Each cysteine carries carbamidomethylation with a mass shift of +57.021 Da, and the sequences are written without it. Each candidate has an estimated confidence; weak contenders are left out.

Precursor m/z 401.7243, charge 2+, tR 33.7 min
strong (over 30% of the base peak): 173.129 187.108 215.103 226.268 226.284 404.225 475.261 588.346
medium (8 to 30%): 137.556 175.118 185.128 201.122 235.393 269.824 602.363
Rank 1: DVLAASAR
How sure: secure, 98%
Modifications: none; Precursor error: -0.5 ppm; Cleavages seen: 4 of 7; Protein match: Kinesin motor domain-containing protein (CHLRE_13g588600v5, A0A2K3D0X3); Location: 1373-1380; Taxon: Chlamydomonas reinhardtii; Residues the ladder does not order: D1-V2, A5-A7
Peaks accounted for: {"y1": 175.12, "y4": 404.23, "y5": 475.26, "y6": 588.35, "b2": 215.10, "a2": 187.11, "LA internal": 185.13}

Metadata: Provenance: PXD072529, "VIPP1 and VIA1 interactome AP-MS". Organisms in this study: Synechocystis sp. PCC 6803 and Chlamydomonas reinhardtii. Recorded for this sample: extract: co-immunoprecipitation eluate, in-gel trypsin digest. The protease used was trypsin. These are HCD spectra.